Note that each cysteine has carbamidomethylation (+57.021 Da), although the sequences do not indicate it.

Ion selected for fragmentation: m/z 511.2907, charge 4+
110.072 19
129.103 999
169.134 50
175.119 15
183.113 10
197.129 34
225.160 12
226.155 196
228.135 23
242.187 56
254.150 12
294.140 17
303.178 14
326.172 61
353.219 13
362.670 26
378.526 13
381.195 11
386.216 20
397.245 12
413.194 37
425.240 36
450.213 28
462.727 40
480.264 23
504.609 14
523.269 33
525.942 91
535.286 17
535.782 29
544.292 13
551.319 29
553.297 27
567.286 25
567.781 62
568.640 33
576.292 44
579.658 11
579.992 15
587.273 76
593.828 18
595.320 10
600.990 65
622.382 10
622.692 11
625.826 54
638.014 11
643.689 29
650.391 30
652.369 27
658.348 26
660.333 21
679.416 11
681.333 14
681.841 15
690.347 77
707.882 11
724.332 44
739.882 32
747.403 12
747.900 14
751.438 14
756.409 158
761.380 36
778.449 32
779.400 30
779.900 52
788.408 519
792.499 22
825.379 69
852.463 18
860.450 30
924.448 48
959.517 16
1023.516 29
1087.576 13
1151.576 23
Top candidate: IKPKPVEVQVVTHHM[Oxidation]QR (prob. 99%)
Monoisotopic mass: 2041.1255 Da | Bonds covered: 16 of 16 | From protein: Actin-related protein 3B (ACTR3B, Q9P1U1) | Protein positions: 358-374 | Observed mass: 2041.134 Da
Fragment annotation: [(175.12, "y1"), (303.18, "y2"), (450.21, "y3"), (587.27, "y4"), (294.14, "y4 2+"), (724.33, "y5"), (362.67, "y5 2+"), (825.38, "y6"), (413.19, "y6 2+"), (924.45, "y7"), (462.73, "y7 2+"), (1023.52, "y8"), (1151.58, "y9"), (576.29, "y9 2+"), (625.83, "y10 2+"), (690.35, "y11 2+"), (739.88, "y12 2+"), (788.41, "y13 2+"), (525.94, "y13 3+"), (852.46, "y14 2+"), (568.64, "y14 3+"), (600.99, "y15 3+"), (643.69, "y16 3+"), (242.19, "b2"), (792.50, "b7"), (386.22, "y3-CH4SO"), (660.33, "y5-CH4SO"), (761.38, "y6-CH4SO"), (381.20, "y6-CH4SO 2+"), (860.45, "y7-CH4SO"), (959.52, "y8-CH4SO"), (1087.58, "y9-CH4SO"), (544.29, "y9-CH4SO 2+"), (567.29, "y9-H2O 2+"), (567.78, "y9-NH3 2+"), (593.83, "y10-CH4SO 2+"), (658.35, "y11-CH4SO 2+"), (707.88, "y12-CH4SO 2+"), (756.41, "y13-CH4SO 2+"), (779.40, "y13-H2O 2+"), (779.90, "y13-NH3 2+"), (225.16, "b2-NH3"), (169.13, "int PV-CO"), (197.13, "int PV"), (226.16, "int KP"), (228.14, "int VQ"), (326.17, "int PVE"), (425.24, "int PVEV"), (551.32, "int PKPVE"), (553.30, "int PVEVQ"), (650.39, "int PKPVEV"), (652.37, "int PVEVQV"), (110.07, "H immonium")]

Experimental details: This sample is of Homo sapiens origin. The peptides result from digestion with trypsin. The technique used to fragment the peptides was HCD.